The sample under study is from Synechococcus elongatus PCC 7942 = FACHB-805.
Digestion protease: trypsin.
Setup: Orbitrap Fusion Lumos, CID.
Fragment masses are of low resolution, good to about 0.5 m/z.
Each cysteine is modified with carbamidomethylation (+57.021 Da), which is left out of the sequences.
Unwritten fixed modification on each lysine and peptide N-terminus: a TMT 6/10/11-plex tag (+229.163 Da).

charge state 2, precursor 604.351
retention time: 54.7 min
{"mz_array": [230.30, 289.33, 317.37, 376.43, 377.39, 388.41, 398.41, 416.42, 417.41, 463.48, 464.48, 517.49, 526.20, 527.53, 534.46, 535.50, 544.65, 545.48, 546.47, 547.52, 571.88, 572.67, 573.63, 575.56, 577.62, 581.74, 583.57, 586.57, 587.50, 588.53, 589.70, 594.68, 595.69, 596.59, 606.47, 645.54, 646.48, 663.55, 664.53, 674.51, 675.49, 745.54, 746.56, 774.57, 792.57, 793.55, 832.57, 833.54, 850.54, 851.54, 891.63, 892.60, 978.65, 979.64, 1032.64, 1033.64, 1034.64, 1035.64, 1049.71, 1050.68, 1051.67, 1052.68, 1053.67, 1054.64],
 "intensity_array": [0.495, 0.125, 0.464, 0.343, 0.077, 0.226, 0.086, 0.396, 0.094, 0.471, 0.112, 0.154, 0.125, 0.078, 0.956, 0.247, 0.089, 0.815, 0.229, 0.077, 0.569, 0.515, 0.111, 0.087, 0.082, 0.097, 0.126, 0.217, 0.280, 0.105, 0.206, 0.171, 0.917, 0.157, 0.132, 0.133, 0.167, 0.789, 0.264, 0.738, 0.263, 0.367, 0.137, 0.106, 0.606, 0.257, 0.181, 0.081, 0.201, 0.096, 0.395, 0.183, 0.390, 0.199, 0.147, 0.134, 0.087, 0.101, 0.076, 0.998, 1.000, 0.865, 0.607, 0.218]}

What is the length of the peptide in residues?
Peptide length = 7 residues.

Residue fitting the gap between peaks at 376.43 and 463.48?
gap=87.05; residue=serine (S); residue mass=87.03

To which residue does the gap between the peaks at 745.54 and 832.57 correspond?
Observed difference: 87.03. Matching residue: serine (S). Residue mass: 87.03.

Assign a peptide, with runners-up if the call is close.
#1 SVEEASK [99%]

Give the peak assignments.
289.33 [a1] | 317.37 [b1] | 376.43 [y1] | 377.39 [y1 13C] | 388.41 [a2] | 398.41 [b2-18] | 416.42 [b2] | 417.41 [b2 13C] | 463.48 [y2] | 464.48 [y2 13C] | 517.49 [a3 or y3-17] | 527.53 [b3-18] | 534.46 [y3] | 535.50 [y3 13C] | 545.48 [b3] | 546.47 [b3 13C] | 595.69 [p-18^2] | 645.54 [y4-18] | 646.48 [y4-17 or a4] | 663.55 [y4] | 664.53 [y4 13C] | 674.51 [b4] | 675.49 [b4 13C] | 745.54 [b5] | 746.56 [b5 13C] | 774.57 [y5-18] | 792.57 [y5] | 793.55 [y5 13C] | 832.57 [b6] | 833.54 [b6 13C] | 891.63 [y6] | 892.60 [y6 13C]

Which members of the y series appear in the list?
y1, y2, y3, y4, y5 and y6.